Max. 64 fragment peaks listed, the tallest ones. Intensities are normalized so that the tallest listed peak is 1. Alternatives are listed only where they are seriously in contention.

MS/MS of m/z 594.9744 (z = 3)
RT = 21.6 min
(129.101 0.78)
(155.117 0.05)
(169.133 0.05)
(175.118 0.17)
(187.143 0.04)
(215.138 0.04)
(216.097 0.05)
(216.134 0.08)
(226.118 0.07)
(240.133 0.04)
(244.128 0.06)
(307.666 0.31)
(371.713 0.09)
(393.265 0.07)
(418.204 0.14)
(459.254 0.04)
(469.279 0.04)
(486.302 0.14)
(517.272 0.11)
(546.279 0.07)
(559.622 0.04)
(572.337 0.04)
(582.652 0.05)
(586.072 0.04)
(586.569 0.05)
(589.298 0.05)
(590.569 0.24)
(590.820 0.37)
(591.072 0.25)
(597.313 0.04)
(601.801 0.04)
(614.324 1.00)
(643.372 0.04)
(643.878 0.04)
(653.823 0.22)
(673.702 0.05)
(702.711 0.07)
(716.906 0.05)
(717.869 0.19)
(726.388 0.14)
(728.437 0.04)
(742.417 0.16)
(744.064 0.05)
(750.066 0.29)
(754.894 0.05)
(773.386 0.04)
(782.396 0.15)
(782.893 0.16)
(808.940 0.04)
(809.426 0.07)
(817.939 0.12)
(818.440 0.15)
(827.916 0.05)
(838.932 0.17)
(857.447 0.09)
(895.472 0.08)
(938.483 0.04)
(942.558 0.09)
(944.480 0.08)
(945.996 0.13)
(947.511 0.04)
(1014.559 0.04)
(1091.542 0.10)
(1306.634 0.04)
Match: KNSTGSGHSAQELPTIR
Reliability: 90%
Calculated mass: 1781.9020 Da
Precursor error: -0.4 ppm
Intensity explained: 8%
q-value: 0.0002
From protein: Unconventional prefoldin RPB5 interactor 1 (URI1, O94763)
Protein's organism: Homo sapiens
Observed mass: 1781.901 Da
Residues the ladder does not order: N2-H8, S9-Q11, E12-L13, P14-I16
Identified fragments: 175.118 (y1), 226.118 (b2-NH3), 469.279 (y4-NH3), 486.302 (y4), 589.298 (parent-NH3^3+), 728.437 (y6), 827.916 (y16^2+), 1014.559 (y9)

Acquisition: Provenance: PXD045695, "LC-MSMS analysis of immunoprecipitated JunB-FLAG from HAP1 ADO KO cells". Species of origin: Homo sapiens. Conditions of this sample: strain: HAP1; material: cells; genotype: ADO knockout, transfected with JUNB-FLAG plasmid; health: chronic myelogenous leukemia derived cell line; treatment: non-targeting control siRNA; dose: 25 nM siRNA; medium: IMDM; extract: JUNB-FLAG immunoprecipitation (Flag-Trap), Arg-C digest. How were the spectra acquired? On Orbitrap Eclipse, using HCD.